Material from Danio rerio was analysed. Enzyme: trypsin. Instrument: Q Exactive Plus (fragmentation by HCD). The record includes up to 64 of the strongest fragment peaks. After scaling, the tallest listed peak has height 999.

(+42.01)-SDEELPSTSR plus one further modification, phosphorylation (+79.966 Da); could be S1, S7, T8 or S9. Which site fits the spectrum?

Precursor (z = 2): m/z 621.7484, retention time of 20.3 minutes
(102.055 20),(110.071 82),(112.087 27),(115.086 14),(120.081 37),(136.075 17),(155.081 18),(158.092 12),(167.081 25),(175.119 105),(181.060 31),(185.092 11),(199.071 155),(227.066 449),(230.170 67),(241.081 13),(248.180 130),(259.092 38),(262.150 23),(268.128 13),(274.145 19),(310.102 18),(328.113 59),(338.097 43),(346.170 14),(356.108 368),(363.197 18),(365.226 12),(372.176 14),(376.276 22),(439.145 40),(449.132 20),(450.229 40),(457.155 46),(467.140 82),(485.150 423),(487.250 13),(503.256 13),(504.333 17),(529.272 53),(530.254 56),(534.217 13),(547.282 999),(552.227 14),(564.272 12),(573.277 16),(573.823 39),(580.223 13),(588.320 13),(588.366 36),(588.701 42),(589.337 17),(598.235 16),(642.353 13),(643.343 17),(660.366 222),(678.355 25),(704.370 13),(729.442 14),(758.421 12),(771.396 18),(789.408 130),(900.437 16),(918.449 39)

Take y5 at 547.282, y6 at 660.366 and y7 at 789.408: this evidence fits S1 and not S7. Take y5 at 547.282, y6 at 660.366 and y7 at 789.408: this evidence fits S1 and not T8. The evidence from y5 at 547.282, y6 at 660.366 and y7 at 789.408 fits S1 and not S9. Modification site S1, peptide (+42.01)-S(+79.97)DEELPSTSR.

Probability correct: 0.99
Peak labels: y1 = 175.119, y2 = 262.150, y3 = 363.197, y4 = 450.229, y5 = 547.282, y5 2+ = 274.145, y6 = 660.366, y7 = 789.408, y8 = 918.449, y1-NH3 = 158.092, y3-NH3 = 346.170, y5-H2O = 529.272, y5-NH3 = 530.254, y6-H2O = 642.353, y6-NH3 = 643.343, y7-H2O = 771.396, y8-H2O = 900.437, b2-H3PO4 = 227.066, b3-H3PO4 = 356.108, b4-H3PO4 = 485.150, b5-H3PO4 = 598.235, int PS-H2O = 167.081, int PS = 185.092, int EE-H2O = 241.081, int EE = 259.092, int EEL = 372.176, imm(E) = 102.055, imm(R-NH3) = 112.087